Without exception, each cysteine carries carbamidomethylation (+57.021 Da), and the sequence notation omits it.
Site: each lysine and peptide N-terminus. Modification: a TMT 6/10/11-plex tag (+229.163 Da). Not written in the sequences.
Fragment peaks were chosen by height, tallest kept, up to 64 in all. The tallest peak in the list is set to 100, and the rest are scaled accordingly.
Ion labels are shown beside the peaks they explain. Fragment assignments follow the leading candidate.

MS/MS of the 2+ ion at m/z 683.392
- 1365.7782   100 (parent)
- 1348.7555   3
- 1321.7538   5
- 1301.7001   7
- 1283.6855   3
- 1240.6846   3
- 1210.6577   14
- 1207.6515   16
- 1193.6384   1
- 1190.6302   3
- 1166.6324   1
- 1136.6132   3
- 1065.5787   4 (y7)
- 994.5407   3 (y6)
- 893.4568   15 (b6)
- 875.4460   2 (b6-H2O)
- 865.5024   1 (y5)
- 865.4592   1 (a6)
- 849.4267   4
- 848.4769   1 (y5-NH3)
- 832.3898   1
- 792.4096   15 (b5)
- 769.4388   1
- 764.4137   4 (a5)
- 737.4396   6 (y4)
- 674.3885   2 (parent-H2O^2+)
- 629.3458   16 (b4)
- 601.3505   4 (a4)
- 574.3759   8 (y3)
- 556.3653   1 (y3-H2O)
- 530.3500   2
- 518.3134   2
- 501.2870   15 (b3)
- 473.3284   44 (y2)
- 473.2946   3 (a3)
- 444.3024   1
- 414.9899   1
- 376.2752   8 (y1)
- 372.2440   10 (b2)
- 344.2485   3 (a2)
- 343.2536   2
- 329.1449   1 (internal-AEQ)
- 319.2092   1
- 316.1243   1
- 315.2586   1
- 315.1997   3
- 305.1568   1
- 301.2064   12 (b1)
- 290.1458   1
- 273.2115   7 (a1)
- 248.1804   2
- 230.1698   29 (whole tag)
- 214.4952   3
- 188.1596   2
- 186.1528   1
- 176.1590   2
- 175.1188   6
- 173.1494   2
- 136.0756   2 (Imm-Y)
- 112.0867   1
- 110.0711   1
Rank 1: AAEQYTPK (99%)
PTMs: only the fixed ones
Elemental formula: C56[13C]8H102N12[15N]2O18
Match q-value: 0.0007
Measured neutral mass: 1364.769 Da

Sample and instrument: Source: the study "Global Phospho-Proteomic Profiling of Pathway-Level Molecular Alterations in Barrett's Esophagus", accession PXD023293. Biological source: Homo sapiens. Conditions of this sample: material: esophageal biopsy; multiplexed: Barrett's esophagus, paired adjacent normal and non-Barrett's control biopsies. Digestion protease: trypsin. Run on Q Exactive HF-X. Note that fragments of known charge are reported as if singly charged.